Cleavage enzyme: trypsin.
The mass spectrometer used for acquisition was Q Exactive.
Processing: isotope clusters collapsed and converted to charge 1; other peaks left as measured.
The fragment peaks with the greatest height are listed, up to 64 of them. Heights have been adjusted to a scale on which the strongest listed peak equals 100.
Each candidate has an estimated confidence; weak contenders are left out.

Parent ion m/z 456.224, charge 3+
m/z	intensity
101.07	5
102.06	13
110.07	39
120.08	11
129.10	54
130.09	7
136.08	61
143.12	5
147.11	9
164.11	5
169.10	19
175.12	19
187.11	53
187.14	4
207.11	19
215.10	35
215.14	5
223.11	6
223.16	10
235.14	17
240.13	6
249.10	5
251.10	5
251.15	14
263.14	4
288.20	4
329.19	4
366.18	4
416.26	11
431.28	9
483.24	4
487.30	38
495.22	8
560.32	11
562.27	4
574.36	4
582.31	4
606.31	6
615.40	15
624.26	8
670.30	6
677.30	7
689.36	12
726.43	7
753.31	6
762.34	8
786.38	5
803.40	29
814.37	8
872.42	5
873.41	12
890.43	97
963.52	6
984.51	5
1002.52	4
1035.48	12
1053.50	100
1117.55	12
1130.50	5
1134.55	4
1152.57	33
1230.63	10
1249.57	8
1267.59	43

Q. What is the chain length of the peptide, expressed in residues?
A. Its length is 11 residues.

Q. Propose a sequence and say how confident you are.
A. VDVYSNEEQRK (confidence 99%)

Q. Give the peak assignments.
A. y8 1053.50 | y7 890.43 | Y immonium 136.08 | y1-H2O 129.10 | a2 187.11 | y10 1267.59 | b2 215.10 | y9 1152.57 | y6 803.40 | internal VY-CO 235.14 | E immonium 102.06 | y7-NH3 873.41 | y5 689.36 | y8-H2O 1035.48 | y4 560.32 | y1 147.11 | y3 431.28 | y1-NH3 130.09 | internal YS-CO 223.11 | Q immonium 101.07 | y7-H2O 872.42 | internal YS 251.10 | y6-NH3 786.38 | internal VY 263.14 | y9-H2O 1134.55